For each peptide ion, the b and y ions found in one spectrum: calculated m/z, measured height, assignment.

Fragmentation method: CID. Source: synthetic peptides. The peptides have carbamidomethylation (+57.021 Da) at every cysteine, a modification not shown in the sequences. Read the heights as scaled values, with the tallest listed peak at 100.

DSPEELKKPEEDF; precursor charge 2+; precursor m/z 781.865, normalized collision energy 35
281.113	1	y2+
300.119	2	b3+
382.677	1	y6++
400.195	3	b7++
410.156	2	y3+
429.162	2	b4+
446.724	2	y7++
464.243	4	b8++
503.266	3	y8++
512.769	1	b9++
539.198	3	y4+
558.204	5	b5+
567.787	11	y9++
577.290	3	b10++
632.309	9	y10++
636.251	20	y5+
641.812	7	b11++
671.288	18	b6+
680.835	42	y11++
699.325	34	b12++
724.351	100	y12++
764.346	70	y6+
799.383	2	b7+
892.441	14	y7+
927.478	17	b8+
1005.525	12	y8+
1024.531	2	b9+
1134.568	4	y9+
1153.573	3	b10+
1263.610	2	y10+
1360.663	5	y11+

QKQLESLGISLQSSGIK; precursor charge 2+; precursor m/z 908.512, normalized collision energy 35
385.219	5	b3+
404.250	5	y4+
491.282	10	y5+
619.341	30	y6+
732.425	15	y7+
778.918	15	b15++
780.436	10	y15++
819.457	90	y8+
827.462	15	b7+
835.460	10	b16++
844.483	35	y16++
884.484	5	b8+
932.541	20	y9+
989.563	100	y10+
997.568	20	b9+
1102.647	25	y11+
1189.679	65	y12+
1197.684	5	b11+
1318.721	25	y13+
1431.805	20	y14+
1559.864	15	y15+

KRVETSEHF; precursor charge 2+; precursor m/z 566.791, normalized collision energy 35
285.203	6	b2+
303.145	14	y2+
484.251	100	b8++
502.743	5	y8++
513.314	4	b4+
620.267	2	y5+
701.394	2	b6+
830.437	23	b7+
848.378	5	y7+
967.496	1	b8+

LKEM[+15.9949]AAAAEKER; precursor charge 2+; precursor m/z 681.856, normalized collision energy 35
242.186	12	b2+
371.229	25	b3+
432.257	44	y3+
530.279	12	b10++
561.299	100	y4+
589.301	12	b5+
625.314	50	y11++
632.336	56	y5+
660.339	19	b6+
703.373	62	y6+
731.376	19	b7+
774.410	75	y7+
802.413	12	b8+
845.448	50	y8+
931.455	12	b9+
992.483	38	y9+
1121.526	75	y10+
1188.593	19	b11+

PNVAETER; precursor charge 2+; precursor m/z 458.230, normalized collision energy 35
175.119	5	y1+
212.103	59	b2+
304.162	3	y2+
311.171	41	b3+
352.682	2	y6++
382.208	10	b4+
405.209	22	y3+
511.251	5	b5+
534.252	36	y4+
605.289	100	y5+
704.357	67	y6+
741.341	3	b7+
818.400	20	y7+

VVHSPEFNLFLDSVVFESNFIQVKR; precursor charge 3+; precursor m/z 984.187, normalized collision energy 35
336.203	4	b3+
423.235	7	b4+
496.288	2	y8++
530.341	3	y4+
585.801	1	b10++
634.343	3	y10++
643.425	3	y5+
683.878	4	y11++
743.372	2	b13++
776.928	3	y13++
790.493	3	y6+
792.906	2	b14++
796.399	2	b7+
834.441	2	y14++
890.983	2	y15++
904.536	4	y7+
910.442	3	b8+
915.975	1	b16++
964.517	3	y16++
991.568	5	y8+
1021.060	2	y17++
1023.526	3	b9+
1024.012	1	b18++
1078.081	2	y18++
1120.611	6	y9+
1151.615	5	y19++
1154.568	2	b20++
1170.594	1	b10+
1216.136	1	y20++
1264.663	100	y21++
1267.679	10	y10+
1308.179	47	y22++
1324.673	1	b23++
1366.748	8	y11+
1376.708	6	y23++
1398.705	1	b12+
1552.848	2	y13+
1683.874	1	b15+

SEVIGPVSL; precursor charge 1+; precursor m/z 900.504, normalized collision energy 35
316.150	2	b3+
415.255	45	y4+
429.234	4	b4+
472.277	97	y5+
486.256	5	b5+
583.309	4	b6+
585.361	100	y6+
682.377	67	b7+
684.429	28	y7+
769.409	65	b8+

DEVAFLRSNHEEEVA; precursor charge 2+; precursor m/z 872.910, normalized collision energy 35
344.145	1	b3+
415.182	1	b4+
585.289	2	b10++
592.289	1	y10++
649.810	11	b11++
701.341	2	y12++
713.310	3	y6+
714.331	15	b12++
750.876	3	y13++
778.852	100	b13++
815.397	6	y14++
827.353	1	y7+
828.387	45	b14++
831.436	4	b7+
914.385	1	y8+
918.468	1	b8+
1032.511	5	b9+
1070.486	3	y9+
1169.570	7	b10+
1183.570	3	y10+
1298.612	4	b11+
1330.639	2	y11+
1401.676	1	y12+

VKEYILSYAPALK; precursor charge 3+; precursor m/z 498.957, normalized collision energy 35
147.113	1	y1+
214.647	5	y4++
228.171	6	b2+
250.166	3	y5++
260.197	8	y2+
317.184	6	b5++
331.234	3	y3+
331.697	24	y6++
357.213	1	b3+
373.726	72	b6++
375.213	91	y7++
417.242	28	b7++
428.287	50	y4+
431.755	55	y8++
488.297	2	y9++
499.324	2	y5+
520.277	9	b4+
534.292	19	b9++
582.819	1	b10++
618.337	4	b11++
633.361	64	b5+
634.350	28	y11++
662.387	69	y6+
674.879	5	b12++
698.398	3	y12++
746.445	44	b6+
749.419	100	y7+
833.477	10	b7+
862.503	7	y8+
996.540	2	b8+

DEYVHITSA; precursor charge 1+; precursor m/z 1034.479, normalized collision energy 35
408.140	2	b3+
507.209	3	b4+
528.278	14	y5+
627.346	4	y6+
644.267	50	b5+
757.352	100	b6+
790.409	5	y7+
858.399	38	b7+
919.452	6	y8+
945.431	19	b8+

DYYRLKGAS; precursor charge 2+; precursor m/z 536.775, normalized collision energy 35
177.087	1	y2+
234.108	2	y3+
279.098	11	b2+
299.635	2	b4++
362.203	10	y4+
397.730	20	y7++
420.224	10	b6++
442.161	3	b3+
448.735	7	b7++
475.287	18	y5+
479.261	100	y8++
484.253	54	b8++
598.262	12	b4+
631.389	9	y6+
711.346	17	b5+
794.452	27	y7+
839.441	59	b6+
896.462	5	b7+
967.500	3	b8+

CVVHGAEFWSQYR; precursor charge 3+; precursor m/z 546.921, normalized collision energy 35
175.119	7	y1+
260.106	5	b2+
277.140	12	y4++
312.650	5	b6++
338.182	23	y2+
359.175	5	b3+
370.180	35	y5++
377.171	19	b7++
443.714	23	y6++
450.705	51	b8++
466.241	30	y3+
496.234	7	b4+
508.235	7	y7++
553.255	100	b5+
572.265	2	y9++
587.261	26	b10++
624.292	14	b6+
640.794	5	y10++
651.290	19	b11++
690.328	19	y11++
732.822	14	b12++
739.352	60	y5+
739.862	14	y12++
753.335	49	b7+
886.421	9	y6+
900.403	74	b8+
1086.500	7	y8+

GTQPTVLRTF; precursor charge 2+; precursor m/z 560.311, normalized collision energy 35
267.134	7	y2+
287.135	7	b3+
368.721	1	y6++
384.188	1	b4+
417.248	5	y7++
423.235	17	y3+
427.248	3	b8++
477.772	9	b9++
481.277	23	y8++
485.235	2	b5+
531.801	10	y9++
536.319	26	y4+
584.304	11	b6+
635.388	4	y5+
697.388	8	b7+
736.435	2	y6+
833.488	100	y7+
853.489	10	b8+
954.537	2	b9+
961.547	1	y8+